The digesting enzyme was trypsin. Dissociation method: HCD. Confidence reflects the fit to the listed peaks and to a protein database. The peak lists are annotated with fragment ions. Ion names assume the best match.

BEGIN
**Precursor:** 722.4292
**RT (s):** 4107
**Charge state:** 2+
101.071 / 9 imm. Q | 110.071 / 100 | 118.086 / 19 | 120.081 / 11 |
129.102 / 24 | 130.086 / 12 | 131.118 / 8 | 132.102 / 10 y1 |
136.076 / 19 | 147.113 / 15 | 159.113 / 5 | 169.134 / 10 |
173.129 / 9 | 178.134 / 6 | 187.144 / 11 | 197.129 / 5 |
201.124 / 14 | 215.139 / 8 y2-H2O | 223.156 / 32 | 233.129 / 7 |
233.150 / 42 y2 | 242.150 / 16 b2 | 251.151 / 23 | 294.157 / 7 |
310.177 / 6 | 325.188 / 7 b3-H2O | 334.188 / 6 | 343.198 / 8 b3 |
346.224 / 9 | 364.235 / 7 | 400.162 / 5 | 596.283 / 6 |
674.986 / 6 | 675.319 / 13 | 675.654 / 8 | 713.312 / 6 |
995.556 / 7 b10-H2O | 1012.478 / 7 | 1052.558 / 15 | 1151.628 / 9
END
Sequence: LQTLGLTQGTVVTI (confidence 80%)
Precursor neutral mass: 1442.844 Da